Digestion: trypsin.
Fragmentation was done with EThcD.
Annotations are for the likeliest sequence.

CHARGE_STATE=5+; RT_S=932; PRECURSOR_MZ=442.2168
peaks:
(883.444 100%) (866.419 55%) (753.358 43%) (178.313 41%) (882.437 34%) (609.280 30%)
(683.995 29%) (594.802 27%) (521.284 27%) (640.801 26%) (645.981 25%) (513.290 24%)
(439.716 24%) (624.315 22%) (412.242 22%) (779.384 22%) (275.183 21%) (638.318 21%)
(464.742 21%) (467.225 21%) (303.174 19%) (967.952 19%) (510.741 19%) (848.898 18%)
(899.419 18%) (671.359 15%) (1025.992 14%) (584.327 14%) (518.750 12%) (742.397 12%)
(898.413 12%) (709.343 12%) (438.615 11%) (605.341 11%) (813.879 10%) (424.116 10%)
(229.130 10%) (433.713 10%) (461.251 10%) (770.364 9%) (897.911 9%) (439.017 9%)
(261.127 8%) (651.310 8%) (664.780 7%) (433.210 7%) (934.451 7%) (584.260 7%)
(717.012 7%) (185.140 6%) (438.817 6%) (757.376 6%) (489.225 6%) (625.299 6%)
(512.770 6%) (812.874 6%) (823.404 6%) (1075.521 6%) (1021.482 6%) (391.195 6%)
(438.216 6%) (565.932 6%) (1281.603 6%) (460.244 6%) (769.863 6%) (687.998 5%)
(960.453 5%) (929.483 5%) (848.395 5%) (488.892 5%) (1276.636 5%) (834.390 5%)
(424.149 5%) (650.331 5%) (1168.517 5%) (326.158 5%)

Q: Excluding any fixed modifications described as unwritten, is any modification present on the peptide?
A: Yes, the peptide carries oxidation on M10.

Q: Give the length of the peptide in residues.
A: Peptide length = 20 residues.

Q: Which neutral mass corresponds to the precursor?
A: It comes to 2206.048 Da, via (m/z − 1.00728) × 5.

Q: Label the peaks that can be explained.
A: [(261.13, "y7+++"), (275.18, "c2"), (326.16, "z6++"), (412.24, "c3"), (438.62, "p-H2O^5"), (438.82, "p-H2O^5 isotope"), (439.02, "p-H2O^5 2nd isotope"), (439.72, "y8++"), (464.74, "c8++"), (467.23, "z9++"), (510.74, "z10++"), (512.77, "b9++"), (513.29, "c4"), (518.75, "y10++"), (521.28, "c9++"), (565.93, "z16+++"), (584.26, "z11++"), (584.33, "c5"), (594.80, "c10++"), (638.32, "c11++"), (640.80, "z12++"), (645.98, "c18+++"), (651.31, "z6"), (671.36, "c6"), (684.00, "c19+++"), (742.40, "c7"), (779.38, "c14++"), (812.87, "z15++"), (834.39, "b16-NH3++"), (848.40, "z16++"), (898.41, "y17-NH3++"), (934.45, "z9+H"), (1021.48, "z10+H"), (1168.52, "z11+H"), (1281.60, "z12+H")]

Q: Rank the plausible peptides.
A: TRHTASAWLM[Oxidation]SAPNSGPHNR
ID confidence: 99%

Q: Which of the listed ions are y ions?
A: y7, y8 and y10.

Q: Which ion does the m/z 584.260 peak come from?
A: The identity of the m/z 584.260 peak is z11++: the last 11 residues (MSAPNSGPHNR), charge 2+.